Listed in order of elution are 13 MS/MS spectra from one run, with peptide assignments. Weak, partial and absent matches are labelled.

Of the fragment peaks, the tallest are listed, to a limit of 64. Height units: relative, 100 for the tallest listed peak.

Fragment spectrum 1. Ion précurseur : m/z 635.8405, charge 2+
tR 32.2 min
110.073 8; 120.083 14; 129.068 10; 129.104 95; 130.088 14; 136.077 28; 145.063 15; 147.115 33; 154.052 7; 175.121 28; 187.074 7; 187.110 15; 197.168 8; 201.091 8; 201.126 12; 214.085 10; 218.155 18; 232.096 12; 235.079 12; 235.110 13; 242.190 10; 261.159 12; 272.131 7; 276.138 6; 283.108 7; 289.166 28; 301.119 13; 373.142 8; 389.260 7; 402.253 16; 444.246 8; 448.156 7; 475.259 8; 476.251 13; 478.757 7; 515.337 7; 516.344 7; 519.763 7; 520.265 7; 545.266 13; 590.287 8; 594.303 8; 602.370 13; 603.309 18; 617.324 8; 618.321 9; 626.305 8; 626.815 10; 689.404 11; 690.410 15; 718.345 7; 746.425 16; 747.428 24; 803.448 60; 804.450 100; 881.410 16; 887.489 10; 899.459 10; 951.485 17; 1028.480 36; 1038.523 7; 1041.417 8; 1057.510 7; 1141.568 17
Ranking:
  KLFYQDQEAK via the M+1 peak (0.99)
Peak labels: 147.115 -> y1; 218.155 -> y2; 475.259 -> y4; 590.287 -> y5; 718.345 -> y6; 881.410 -> y7; 1028.480 -> y8; 1141.568 -> y9; 242.190 -> b2; 389.260 -> b3; 129.104 -> y1-H2O; 130.088 -> y1-NH3; 201.126 -> y2-NH3; 373.142 -> int. DQE; 120.083 -> F immonium; 136.077 -> Y immonium

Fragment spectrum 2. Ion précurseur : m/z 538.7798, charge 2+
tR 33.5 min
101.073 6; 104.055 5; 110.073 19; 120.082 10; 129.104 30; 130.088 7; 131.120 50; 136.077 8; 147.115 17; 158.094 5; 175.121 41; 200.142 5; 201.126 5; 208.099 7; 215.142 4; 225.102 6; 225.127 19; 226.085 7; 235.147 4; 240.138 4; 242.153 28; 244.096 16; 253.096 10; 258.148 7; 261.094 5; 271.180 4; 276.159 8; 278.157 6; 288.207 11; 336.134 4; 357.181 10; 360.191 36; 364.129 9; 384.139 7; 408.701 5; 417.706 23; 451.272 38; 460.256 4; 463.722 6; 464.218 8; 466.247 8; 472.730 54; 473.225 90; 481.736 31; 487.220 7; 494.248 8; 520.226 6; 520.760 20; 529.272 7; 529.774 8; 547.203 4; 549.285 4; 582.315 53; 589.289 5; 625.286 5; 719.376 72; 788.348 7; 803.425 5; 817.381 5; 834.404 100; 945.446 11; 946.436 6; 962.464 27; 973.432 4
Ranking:
  IQDHMYLR via the M+1 peak (0.99)
Peak labels: 175.121 -> y1; 288.207 -> y2; 451.272 -> y3; 582.315 -> y4; 719.376 -> y5; 360.191 -> y5 2+; 834.404 -> y6; 417.706 -> y6 2+; 962.464 -> y7; 481.736 -> y7 2+; 242.153 -> b2; 357.181 -> b3; 625.286 -> b5; 788.348 -> b6; 158.094 -> y1-NH3; 271.180 -> y2-NH3; 817.381 -> y6-NH3; 408.701 -> y6-H2O 2+; 945.446 -> y7-NH3; 472.730 -> y7-H2O 2+; 473.225 -> y7-NH3 2+; 225.127 -> b2-NH3; 529.272 -> parent-H2O 2+; 225.102 -> int. DH-CO; 244.096 -> int. QD; 253.096 -> int. DH; 384.139 -> int. DHM; 547.203 -> int. DHMY; 101.073 -> Q immonium; 104.055 -> M immonium; 110.073 -> H immonium; 136.077 -> Y immonium; 529.774 -> parent-H2O 2+ isotope

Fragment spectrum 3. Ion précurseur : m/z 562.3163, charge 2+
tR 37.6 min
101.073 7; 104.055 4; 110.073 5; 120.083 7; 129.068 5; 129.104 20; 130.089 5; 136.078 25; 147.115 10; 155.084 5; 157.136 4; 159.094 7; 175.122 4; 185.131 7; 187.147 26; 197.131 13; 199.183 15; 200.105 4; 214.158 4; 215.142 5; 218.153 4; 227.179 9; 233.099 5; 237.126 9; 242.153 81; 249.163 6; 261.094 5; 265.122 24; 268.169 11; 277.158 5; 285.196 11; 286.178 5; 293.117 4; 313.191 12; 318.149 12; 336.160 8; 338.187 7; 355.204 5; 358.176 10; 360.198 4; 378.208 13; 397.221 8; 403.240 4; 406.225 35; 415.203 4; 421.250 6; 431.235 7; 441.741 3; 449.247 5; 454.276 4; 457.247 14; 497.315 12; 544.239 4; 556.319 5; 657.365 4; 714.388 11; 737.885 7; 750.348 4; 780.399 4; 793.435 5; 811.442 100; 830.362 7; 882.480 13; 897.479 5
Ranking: not identified

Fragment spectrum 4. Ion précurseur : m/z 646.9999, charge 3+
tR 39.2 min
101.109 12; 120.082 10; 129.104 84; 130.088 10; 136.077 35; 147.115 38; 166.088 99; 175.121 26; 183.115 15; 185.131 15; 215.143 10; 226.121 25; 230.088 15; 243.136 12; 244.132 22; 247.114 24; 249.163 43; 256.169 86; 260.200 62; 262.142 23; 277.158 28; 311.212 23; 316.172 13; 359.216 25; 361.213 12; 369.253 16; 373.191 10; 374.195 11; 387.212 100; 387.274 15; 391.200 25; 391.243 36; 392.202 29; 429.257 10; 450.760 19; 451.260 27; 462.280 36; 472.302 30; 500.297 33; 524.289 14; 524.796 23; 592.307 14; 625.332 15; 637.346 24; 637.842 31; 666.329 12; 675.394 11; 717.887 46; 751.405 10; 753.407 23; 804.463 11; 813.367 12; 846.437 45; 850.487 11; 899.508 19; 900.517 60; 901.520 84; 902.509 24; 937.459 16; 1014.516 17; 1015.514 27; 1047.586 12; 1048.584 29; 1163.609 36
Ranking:
  VM(+15.99)GEAPTEEKVNLYVDK via the M+1 peak (0.99)
Peak labels: 147.115 -> y1; 262.142 -> y2; 361.213 -> y3; 751.405 -> y6; 850.487 -> y7; 717.887 -> y12 2+; 753.407 -> y13 2+; 846.437 -> y15 2+; 247.114 -> b2; 129.104 -> y1-H2O; 130.088 -> y1-NH3; 244.132 -> y2-H2O; 183.115 -> b2-CH4SO; 813.367 -> b8-H2O; 625.332 -> parent-CH4SO 3+; 101.109 -> K immonium; 136.077 -> Y immonium

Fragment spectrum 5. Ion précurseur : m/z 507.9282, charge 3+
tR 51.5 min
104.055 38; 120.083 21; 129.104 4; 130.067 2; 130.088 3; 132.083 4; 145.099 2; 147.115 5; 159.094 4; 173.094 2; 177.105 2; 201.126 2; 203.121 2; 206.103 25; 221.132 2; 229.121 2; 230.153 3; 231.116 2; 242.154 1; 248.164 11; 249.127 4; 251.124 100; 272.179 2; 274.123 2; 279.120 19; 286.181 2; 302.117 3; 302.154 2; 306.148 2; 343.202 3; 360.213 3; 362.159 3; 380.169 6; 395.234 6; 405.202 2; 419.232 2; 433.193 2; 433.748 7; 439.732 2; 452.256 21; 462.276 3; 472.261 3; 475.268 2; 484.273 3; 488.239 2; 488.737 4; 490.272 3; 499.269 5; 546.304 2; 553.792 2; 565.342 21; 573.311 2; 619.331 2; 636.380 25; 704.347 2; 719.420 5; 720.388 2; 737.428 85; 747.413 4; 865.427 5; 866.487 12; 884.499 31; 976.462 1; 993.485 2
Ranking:
  IDWLQGFDENKR via the M+1 peak (0.80)
  other (0.20)
Peak labels: 546.304 -> y4; 865.427 -> y7; 993.485 -> y8; 553.792 -> y9 2+; 704.347 -> y11 2+; 229.121 -> b2; 976.462 -> y8-NH3; 488.239 -> y8-H2O 2+; 488.737 -> y8-NH3 2+; 201.126 -> a2; 120.083 -> F immonium; 159.094 -> W immonium

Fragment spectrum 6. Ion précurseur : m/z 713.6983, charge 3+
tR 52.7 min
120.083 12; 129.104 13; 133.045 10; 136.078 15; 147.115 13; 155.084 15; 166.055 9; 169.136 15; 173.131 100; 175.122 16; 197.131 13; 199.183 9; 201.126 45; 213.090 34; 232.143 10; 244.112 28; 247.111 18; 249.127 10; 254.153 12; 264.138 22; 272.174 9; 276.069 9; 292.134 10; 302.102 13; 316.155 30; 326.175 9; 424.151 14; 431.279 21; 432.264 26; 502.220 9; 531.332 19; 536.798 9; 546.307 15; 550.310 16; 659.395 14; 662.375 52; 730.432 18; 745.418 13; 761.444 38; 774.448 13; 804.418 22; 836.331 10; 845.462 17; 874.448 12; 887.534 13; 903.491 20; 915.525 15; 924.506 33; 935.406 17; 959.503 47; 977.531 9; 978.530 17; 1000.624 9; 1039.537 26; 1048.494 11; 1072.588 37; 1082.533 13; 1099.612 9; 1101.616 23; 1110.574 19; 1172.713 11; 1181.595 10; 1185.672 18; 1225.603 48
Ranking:
  QYVC(+57.02)DTSVILNDALDAGKR via the M+1 peak (0.99)
Peak labels: 175.122 -> y1; 431.279 -> y4; 546.307 -> y5; 659.395 -> y6; 730.432 -> y7; 845.462 -> y8; 959.503 -> y9; 1072.588 -> y10; 536.798 -> y10 2+; 1185.672 -> y11; 874.448 -> y16 2+; 292.134 -> b2; 836.331 -> b7-H2O; 935.406 -> b8-H2O; 1048.494 -> b9-H2O; 264.138 -> a2; 133.045 -> C(cam) immonium; 136.078 -> Y immonium

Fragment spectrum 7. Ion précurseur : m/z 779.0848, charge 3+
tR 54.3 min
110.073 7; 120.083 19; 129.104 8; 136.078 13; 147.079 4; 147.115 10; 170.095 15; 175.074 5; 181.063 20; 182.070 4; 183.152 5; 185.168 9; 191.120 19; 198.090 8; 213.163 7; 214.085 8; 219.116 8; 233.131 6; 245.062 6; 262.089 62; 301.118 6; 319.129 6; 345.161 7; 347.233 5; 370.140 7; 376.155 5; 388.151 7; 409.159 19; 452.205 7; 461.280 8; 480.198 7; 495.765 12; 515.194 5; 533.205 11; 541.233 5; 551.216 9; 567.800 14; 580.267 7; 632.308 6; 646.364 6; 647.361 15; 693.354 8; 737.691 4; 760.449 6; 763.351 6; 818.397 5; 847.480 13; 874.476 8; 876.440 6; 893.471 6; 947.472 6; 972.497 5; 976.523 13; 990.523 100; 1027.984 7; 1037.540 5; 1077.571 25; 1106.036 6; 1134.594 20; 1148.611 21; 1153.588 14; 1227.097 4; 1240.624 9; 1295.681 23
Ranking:
  EKQQIEYAPLPYDLTELQR via the M+1 peak (0.60)
  other (0.40)
Peak labels: 646.364 -> y5; 874.476 -> y7; 1037.540 -> y8; 1134.594 -> y9; 567.800 -> y9 2+; 972.497 -> b8-H2O; 136.078 -> Y immonium

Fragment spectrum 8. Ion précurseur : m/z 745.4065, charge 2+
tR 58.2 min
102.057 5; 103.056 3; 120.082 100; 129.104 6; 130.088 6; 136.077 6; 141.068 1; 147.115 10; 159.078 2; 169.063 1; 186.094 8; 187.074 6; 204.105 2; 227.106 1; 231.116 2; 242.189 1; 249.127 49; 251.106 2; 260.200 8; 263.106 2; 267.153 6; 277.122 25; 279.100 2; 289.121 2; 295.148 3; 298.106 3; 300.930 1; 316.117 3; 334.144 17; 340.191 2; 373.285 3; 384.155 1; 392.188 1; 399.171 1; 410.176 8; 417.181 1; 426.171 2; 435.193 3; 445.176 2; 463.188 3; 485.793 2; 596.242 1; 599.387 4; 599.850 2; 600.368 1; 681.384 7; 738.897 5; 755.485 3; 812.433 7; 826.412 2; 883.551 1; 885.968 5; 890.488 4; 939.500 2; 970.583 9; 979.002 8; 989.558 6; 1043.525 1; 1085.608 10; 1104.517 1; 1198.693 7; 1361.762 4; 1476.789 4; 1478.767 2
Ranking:
  AGTGNVVTMALEGIR via the M+1 peak (0.55)
  other (0.45)
Peak labels: 890.488 -> y8; 989.558 -> y9; 384.155 -> b5-NH3; 102.057 -> E immonium

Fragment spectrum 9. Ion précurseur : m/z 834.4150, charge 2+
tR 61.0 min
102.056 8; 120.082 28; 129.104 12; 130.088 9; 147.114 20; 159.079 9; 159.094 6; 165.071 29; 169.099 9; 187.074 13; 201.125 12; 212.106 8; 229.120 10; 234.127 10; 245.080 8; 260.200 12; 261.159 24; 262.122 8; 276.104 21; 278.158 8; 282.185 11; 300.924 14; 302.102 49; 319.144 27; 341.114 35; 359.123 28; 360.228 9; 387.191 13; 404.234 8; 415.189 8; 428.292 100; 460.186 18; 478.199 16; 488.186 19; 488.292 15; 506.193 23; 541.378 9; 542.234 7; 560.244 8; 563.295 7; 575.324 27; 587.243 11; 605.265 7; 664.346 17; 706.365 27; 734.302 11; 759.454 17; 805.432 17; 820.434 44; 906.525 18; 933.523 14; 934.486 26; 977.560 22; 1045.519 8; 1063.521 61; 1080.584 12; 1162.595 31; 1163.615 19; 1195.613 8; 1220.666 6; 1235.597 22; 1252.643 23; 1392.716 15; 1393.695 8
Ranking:
  M(+15.99)QN(+0.98)GGWAFSMIPAIK (0.98)
Peak labels: 147.114 -> y1; 260.200 -> y2; 428.292 -> y4; 541.378 -> y5; 759.454 -> y7; 906.525 -> y8; 977.560 -> y9; 1220.666 -> y11; 1392.716 -> y13; 276.104 -> b2; 129.104 -> y1-H2O; 130.088 -> y1-NH3; 212.106 -> b2-CH4SO; 282.185 -> int. IPA; 120.082 -> F immonium; 159.094 -> W immonium

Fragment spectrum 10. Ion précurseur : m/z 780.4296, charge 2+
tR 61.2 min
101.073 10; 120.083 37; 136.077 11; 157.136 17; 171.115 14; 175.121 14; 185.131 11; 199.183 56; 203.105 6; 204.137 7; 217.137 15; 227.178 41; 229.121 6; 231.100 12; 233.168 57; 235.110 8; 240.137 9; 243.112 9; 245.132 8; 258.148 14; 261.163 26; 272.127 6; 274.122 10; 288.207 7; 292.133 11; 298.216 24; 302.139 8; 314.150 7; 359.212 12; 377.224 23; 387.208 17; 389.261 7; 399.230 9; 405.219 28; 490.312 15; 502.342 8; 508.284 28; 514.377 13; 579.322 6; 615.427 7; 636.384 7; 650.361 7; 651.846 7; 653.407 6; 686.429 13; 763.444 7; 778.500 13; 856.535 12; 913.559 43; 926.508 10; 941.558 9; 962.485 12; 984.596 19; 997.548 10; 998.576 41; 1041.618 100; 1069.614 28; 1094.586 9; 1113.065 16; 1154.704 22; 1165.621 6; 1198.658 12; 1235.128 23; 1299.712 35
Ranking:
  LGLDYAYLAFEVGK via the M+1 peak (0.90)
Peak labels: 204.137 -> y2; 579.322 -> y5; 650.361 -> y6; 763.444 -> y7; 926.508 -> y8; 997.548 -> y9; 171.115 -> b2; 399.230 -> b4; 120.083 -> F immonium; 136.077 -> Y immonium

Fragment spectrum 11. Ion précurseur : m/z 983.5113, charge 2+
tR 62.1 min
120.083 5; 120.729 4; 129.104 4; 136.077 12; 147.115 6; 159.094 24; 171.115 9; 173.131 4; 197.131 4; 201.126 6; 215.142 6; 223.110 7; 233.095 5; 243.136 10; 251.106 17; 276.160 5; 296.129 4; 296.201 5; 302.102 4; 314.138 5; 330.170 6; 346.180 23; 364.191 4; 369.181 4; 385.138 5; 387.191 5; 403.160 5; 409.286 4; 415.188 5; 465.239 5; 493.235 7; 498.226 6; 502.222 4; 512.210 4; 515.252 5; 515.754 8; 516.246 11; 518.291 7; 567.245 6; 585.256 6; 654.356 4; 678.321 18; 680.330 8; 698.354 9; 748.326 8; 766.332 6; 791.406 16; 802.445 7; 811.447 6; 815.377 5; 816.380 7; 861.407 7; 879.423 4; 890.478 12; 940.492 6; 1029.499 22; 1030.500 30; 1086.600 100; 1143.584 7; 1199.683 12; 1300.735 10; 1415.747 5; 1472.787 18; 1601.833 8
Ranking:
  YSIEGDTLPVVIC(+57.02)ELEK via the M+1 peak (0.99)
Peak labels: 147.115 -> y1; 276.160 -> y2; 518.291 -> y4; 678.321 -> y5; 791.406 -> y6; 890.478 -> y7; 1086.600 -> y9; 1199.683 -> y10; 1300.735 -> y11; 1415.747 -> y12; 1472.787 -> y13; 1601.833 -> y14; 251.106 -> b2; 364.191 -> b3; 493.235 -> b4; 766.332 -> b7; 879.423 -> b8; 129.104 -> y1-H2O; 233.095 -> b2-H2O; 346.180 -> b3-H2O; 748.326 -> b7-H2O; 861.407 -> b8-H2O; 223.110 -> a2; 465.239 -> a4; 173.131 -> int. SI-CO; 197.131 -> int. PV; 201.126 -> int. SI; 215.142 -> int. TL; 243.136 -> int. IE; 296.201 -> int. PVV; 302.102 -> int. EGD; 330.170 -> int. SIE; 387.191 -> int. SIEG; 409.286 -> int. LPVV; 415.188 -> int. IEGD; 136.077 -> Y immonium

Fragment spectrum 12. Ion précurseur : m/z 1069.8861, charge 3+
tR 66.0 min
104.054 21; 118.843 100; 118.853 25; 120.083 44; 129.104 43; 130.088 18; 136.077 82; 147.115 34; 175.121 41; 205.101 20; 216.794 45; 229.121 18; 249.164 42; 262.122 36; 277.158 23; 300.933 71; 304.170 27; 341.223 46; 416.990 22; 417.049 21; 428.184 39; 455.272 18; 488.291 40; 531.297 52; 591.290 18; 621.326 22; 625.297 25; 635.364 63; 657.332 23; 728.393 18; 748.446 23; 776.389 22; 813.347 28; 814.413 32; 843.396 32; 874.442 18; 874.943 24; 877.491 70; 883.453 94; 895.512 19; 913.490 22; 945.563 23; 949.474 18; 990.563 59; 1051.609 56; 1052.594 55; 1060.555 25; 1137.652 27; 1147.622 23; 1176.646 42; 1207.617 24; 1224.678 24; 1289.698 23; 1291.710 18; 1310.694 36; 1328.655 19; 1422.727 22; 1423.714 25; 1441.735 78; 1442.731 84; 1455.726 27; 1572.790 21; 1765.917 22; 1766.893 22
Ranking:
  LKINFSEISDYMPTNDNSFIEIFNQVK via the M+1 peak (0.85)
  other (0.15)
Peak labels: 147.115 -> y1; 488.291 -> y4; 635.364 -> y5; 748.446 -> y6; 877.491 -> y7; 990.563 -> y8; 1137.652 -> y9; 1224.678 -> y10; 1765.917 -> y15; 883.453 -> y15 2+; 945.563 -> b8; 1147.622 -> b10; 1310.694 -> b11; 1441.735 -> b12; 129.104 -> y1-H2O; 130.088 -> y1-NH3; 874.442 -> y15-H2O 2+; 874.943 -> y15-NH3 2+; 1423.714 -> b12-H2O; 428.184 -> int. PTND; 104.054 -> M immonium; 120.083 -> F immonium; 136.077 -> Y immonium; 1442.731 -> b12 isotope

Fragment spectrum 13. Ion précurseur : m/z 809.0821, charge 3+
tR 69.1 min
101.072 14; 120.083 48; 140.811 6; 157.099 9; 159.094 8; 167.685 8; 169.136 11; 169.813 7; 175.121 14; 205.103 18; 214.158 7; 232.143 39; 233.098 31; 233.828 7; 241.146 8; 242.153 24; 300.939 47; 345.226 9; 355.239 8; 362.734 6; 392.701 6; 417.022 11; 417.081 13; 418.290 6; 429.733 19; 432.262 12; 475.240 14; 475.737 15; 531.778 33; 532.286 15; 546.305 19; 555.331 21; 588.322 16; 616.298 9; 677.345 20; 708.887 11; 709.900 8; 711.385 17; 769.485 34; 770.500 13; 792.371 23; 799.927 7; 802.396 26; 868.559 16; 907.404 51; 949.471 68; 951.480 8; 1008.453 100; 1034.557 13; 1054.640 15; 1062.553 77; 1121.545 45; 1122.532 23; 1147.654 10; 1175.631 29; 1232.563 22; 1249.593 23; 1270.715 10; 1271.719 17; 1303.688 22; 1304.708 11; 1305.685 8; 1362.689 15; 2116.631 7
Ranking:
  RGELVSC(+57.02)FLLQLTDDMNSIGR via the M+1 peak (0.99)
Peak labels: 175.121 -> y1; 232.143 -> y2; 345.226 -> y3; 432.262 -> y4; 546.305 -> y5; 677.345 -> y6; 792.371 -> y7; 907.404 -> y8; 1008.453 -> y9; 1121.545 -> y10; 1249.593 -> y11; 1362.689 -> y12; 555.331 -> b5; 802.396 -> b7; 949.471 -> b8; 475.240 -> b8 2+; 1062.553 -> b9; 531.778 -> b9 2+; 1175.631 -> b10; 588.322 -> b10 2+; 1303.688 -> b11; 708.887 -> b12 2+; 1232.563 -> y11-NH3; 616.298 -> y11-H2O 2+; 392.701 -> b7-H2O 2+; 1034.557 -> a9; 214.158 -> int. LQ-CO; 242.153 -> int. LQ; 355.239 -> int. LLQ; 101.072 -> Q immonium; 120.083 -> F immonium

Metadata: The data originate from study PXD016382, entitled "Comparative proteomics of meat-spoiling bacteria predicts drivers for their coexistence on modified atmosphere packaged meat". Sample conditions: material: bacterial cells; medium: meat simulation medium; time: exponential growth phase. Enzyme used for proteolysis: trypsin. The peptide ions were fragmented by HCD; the mass spectrometer was Q Exactive HF-X.